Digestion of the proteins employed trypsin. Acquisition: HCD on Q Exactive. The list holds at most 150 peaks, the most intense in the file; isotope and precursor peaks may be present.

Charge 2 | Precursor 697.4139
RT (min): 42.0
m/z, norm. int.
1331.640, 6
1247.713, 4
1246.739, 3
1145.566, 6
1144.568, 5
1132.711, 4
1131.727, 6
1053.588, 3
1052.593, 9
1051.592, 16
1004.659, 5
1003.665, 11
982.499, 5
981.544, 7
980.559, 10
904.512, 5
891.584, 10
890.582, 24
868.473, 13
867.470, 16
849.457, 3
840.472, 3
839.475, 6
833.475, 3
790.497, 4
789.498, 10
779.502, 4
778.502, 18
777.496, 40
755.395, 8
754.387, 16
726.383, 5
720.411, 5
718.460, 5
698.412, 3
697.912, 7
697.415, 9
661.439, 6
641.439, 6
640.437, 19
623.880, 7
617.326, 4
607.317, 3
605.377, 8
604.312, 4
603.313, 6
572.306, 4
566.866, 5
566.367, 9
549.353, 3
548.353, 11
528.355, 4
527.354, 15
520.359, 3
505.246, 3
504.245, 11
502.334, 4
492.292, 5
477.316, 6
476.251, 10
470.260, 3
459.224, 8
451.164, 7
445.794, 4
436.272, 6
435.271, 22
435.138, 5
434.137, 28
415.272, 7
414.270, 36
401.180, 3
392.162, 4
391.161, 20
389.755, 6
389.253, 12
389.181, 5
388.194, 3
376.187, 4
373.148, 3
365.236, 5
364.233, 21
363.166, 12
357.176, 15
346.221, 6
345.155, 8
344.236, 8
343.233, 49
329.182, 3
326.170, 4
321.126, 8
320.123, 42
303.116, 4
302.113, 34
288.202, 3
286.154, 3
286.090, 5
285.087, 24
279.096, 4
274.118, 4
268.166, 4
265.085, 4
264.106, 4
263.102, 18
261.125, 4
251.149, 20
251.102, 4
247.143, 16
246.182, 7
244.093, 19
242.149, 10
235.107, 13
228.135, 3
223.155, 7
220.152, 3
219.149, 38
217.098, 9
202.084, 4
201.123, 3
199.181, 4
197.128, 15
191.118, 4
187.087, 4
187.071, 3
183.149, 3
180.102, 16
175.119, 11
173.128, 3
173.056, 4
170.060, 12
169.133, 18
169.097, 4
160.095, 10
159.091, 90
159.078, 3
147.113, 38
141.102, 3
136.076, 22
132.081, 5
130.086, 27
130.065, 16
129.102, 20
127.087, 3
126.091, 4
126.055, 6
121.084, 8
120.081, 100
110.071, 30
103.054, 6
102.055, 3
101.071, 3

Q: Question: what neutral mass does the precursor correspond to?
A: A neutral mass of 1392.813 Da follows from (m/z − 1.00728) × 2.

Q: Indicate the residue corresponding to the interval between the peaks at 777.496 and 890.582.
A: Gap 113.086: leucine or isoleucine (L/I), residue mass 113.084.

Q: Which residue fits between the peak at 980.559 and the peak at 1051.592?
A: The gap amounts to 71.033; the matching residue is alanine (A) at residue mass 71.037.

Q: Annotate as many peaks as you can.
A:
ion	m/z
y1 +K	147.113
y2 +V	246.182
y3 +P	343.233
y4 +A	414.270
y5 +I	527.354
y6 +L	640.437
y7 +H	777.496
y7++	389.253
y8 +I	890.582
y8++	445.794
y9 +L	1003.665
y9++	502.334
y11 +GA	1131.727
y11++	566.367
y12 +D	1246.739
y12++	623.880
b2 +FD	263.102
b3 +G	320.123
b4 +A	391.161
b5 +L	504.245
b6 +I	617.326
b7 +H	754.387
b8 +L	867.470
b9 +I	980.559
b10 +A	1051.592
b12 +PV	1247.713
y1-H2O	129.102
y1-NH3	130.086
b3-H2O	302.113
b4-H2O	373.148
b8-H2O	849.457
a2	235.107
a4	363.166
a5	476.251
a8	839.475
precursor++	697.415
int AP-CO	141.102
int AP	169.097
int PV-CO	169.133
int DG	173.056
int PV	197.128
int IH-CO	223.155
int GAL	242.149
int DGA	244.093
int IH	251.149
int APV	268.166
int DGAL	357.176
int LIH	364.233
int ALIH	435.271
int LIHL	477.316
imm H	110.071
imm F	120.081
imm F M+1	121.084
b2 M+1	264.106
b3-H2O M+1	303.116
b3 M+1	321.126
y3 M+1	344.236
int LIH M+1	365.236
y7++ M+1	389.755
b4 M+1	392.162
y4 M+1	415.272
int ALIH M+1	436.272
b5 M+1	505.246
y5 M+1	528.355
y11++ M+1	566.866
y6 M+1	641.439
precursor++ M+1	697.912
precursor++ M+2	698.412
b7 M+1	755.395
y7 M+1	778.502
y7 M+2	779.502
a8 M+1	840.472
b8 M+1	868.473
y8 M+1	891.584
b10 M+1	1052.593
b10 M+2	1053.588

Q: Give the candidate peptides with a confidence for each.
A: FDGALIHLIAPVK - almost certain